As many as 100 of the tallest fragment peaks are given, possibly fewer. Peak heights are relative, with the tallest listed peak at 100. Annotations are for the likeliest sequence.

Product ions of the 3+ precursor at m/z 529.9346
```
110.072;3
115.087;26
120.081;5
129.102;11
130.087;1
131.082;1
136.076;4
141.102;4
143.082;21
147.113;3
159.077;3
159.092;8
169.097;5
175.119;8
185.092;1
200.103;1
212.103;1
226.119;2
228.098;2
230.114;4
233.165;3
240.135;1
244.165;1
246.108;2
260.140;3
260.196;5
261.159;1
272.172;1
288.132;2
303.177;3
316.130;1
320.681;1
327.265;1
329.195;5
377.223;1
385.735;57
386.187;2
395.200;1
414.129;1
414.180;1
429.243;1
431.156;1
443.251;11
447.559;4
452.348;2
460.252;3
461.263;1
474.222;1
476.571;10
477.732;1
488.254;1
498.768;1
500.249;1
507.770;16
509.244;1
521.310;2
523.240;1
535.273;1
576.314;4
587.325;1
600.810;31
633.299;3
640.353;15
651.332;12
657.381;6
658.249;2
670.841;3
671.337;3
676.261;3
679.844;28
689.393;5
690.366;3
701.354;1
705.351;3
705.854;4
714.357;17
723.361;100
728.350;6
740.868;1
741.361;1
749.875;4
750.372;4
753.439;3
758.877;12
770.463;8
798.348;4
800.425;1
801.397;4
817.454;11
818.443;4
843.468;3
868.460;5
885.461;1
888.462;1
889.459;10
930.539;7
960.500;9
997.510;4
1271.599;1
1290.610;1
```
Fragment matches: 175.119 (y1), 303.177 (y2), 657.381 (y5), 329.195 (y5²⁺), 770.463 (y6), 385.735 (y6²⁺), 443.251 (y7²⁺), 507.770 (y8²⁺), 600.810 (y9²⁺), 651.332 (y10²⁺), 679.844 (y11²⁺), 723.361 (y12²⁺), 758.877 (y13²⁺), 143.082 (b2), 230.114 (b3), 640.353 (y5-NH3), 320.681 (y5-NH3²⁺), 753.439 (y6-NH3), 377.223 (y6-NH3²⁺), 868.460 (y7-NH3), 997.510 (y8-NH3), 498.768 (y8-H2O²⁺), 670.841 (y11-H2O²⁺), 671.337 (y11-NH3²⁺), 714.357 (y12-H2O²⁺), 749.875 (y13-H2O²⁺), 750.372 (y13-NH3²⁺), 212.103 (b3-H2O), 115.087 (a2), 131.082 (int AS-CO), 159.077 (int AS), 228.098 (int SGT-H2O), 246.108 (int SGT), 260.140 (int TW-CO), 288.132 (int TW), 316.130 (int WE), 431.156 (int WED), 159.092 (imm W)
Likeliest peptide: AASGTWEDLPTRQR
Probability correct: 0.99
Modifications: none
Error: +1.2 ppm
Explained intensity: 69%
Protein: Zinc finger protein 646 (ZNF646, O15015)
Protein positions: 158-171
Species: Homo sapiens
Precursor neutral mass: 1586.782 Da

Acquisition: Organism: Homo sapiens. Sample conditions: strain: U2OS; treatment: hydroxyurea; time: 24 h; extract: His10-SUMO-2 conjugate purification (denaturing). Digestion: trypsin. Fragmentation method: HCD.